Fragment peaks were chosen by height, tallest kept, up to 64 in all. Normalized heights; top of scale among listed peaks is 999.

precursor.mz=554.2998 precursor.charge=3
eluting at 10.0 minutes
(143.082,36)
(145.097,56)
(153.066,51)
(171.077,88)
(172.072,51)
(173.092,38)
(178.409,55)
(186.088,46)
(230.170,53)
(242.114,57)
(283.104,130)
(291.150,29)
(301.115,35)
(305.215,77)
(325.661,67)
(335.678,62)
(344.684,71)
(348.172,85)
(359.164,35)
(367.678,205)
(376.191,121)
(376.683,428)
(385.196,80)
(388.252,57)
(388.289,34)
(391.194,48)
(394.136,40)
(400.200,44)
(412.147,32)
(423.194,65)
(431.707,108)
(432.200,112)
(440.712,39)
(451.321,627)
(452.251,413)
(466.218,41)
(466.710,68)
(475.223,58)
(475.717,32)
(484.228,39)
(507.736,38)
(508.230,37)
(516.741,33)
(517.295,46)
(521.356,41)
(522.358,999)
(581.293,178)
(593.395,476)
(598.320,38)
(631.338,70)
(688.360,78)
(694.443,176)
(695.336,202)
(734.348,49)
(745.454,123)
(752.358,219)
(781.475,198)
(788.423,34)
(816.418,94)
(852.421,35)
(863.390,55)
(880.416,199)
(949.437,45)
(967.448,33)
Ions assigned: [(451.321, "y1 +K[TMTpro]"), (522.358, "y2 +A"), (593.395, "y3 +A"), (694.443, "y4 +T"), (781.475, "y5 +S"), (452.251, "b1 +[TMTpro]-M[Oxidation]"), (581.293, "b2 +E"), (695.336, "b3 +N"), (752.358, "b4 +G"), (880.416, "b5 +Q"), (967.448, "b6 +S"), (517.295, "b2-CH4SO"), (631.338, "b3-CH4SO"), (688.360, "b4-CH4SO"), (734.348, "b4-H2O"), (816.418, "b5-CH4SO"), (863.390, "b5-NH3"), (949.437, "b6-H2O"), (852.421, "a5"), (143.082, "internal AA"), (145.097, "internal TA-CO"), (172.072, "internal NG"), (173.092, "internal TA"), (186.088, "internal GQ"), (283.104, "internal ENG-H2O"), (301.115, "internal ENG"), (305.215, "tag ion")]
Suggested sequence: [TMTpro]-M[Oxidation]ENGQSTAAK[TMTpro]
Estimated confidence: firm, 99%
Modified residues: a TMTpro tag on the N-terminus, oxidation on M1 and a TMTpro tag on K10
Formula: C56[13C]14H119N15[15N]4O24S
Calculated mass: 1659.8747 Da
Precursor mass error: +1.7 ppm
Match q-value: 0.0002
From protein: Poly(U)-binding-splicing factor PUF60 (PUF60, Q9UHX1)
Protein's organism: Homo sapiens

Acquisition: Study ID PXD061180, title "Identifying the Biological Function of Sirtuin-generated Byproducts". organism=Homo sapiens. Conditions of this sample: strain: HCT116; material: cell lysate; extract: soluble fraction after 48-58 °C heat gradient; multiplexed treatments: water control, O-acetyl-ADP-ribose, ADP-ribose, nicotinamide, NAD, AMP (1 mM each). The protein sample was treated with trypsin for digestion. Instrument: Orbitrap Fusion Lumos (fragmentation by HCD).